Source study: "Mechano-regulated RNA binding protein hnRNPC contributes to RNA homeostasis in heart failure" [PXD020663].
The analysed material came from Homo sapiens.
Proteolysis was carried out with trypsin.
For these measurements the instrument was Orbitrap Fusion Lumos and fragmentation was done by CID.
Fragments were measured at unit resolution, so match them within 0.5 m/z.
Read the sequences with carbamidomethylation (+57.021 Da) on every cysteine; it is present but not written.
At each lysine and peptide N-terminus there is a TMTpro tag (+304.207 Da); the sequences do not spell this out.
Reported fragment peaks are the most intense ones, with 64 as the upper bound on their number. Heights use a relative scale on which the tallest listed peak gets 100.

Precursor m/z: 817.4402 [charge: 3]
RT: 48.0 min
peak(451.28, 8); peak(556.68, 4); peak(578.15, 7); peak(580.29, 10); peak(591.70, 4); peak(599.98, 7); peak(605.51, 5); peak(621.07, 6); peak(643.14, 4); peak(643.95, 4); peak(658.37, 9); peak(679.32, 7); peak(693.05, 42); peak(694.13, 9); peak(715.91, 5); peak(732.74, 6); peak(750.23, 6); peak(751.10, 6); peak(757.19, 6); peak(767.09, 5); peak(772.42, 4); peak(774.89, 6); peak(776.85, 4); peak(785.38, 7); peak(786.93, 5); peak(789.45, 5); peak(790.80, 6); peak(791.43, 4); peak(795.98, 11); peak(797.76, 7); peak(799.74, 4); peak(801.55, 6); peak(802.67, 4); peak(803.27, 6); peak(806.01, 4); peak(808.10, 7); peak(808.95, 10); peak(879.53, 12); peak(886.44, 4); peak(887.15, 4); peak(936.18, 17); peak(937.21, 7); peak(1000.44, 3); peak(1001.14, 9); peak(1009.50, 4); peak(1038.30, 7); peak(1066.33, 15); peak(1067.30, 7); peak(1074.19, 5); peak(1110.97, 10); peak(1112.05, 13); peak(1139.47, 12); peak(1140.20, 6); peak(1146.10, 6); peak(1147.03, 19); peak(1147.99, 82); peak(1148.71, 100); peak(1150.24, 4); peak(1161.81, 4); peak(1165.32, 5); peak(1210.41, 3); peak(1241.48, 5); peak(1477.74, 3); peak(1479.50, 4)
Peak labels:
451.28 → y1 +K
580.29 → y2 +E
679.32 → y3 +V
693.05 → y7++
879.53 → y10++ +EED
578.15 → b3 +ASD
1066.33 → b7
1165.32 → b8 +V
886.44 → b11++ +SSK
936.18 → b12++ +V
1000.44 → b13++ +E
1067.30 → b7 13C
Shortlist: {"ASDDEEDVSSKVEK": "99%"}
PTMs: only the fixed ones | Organism: Homo sapiens | Precursor neutral mass: 2449.299 Da | Stretches of unproven order: A1-D3, E5-D7, S9-K11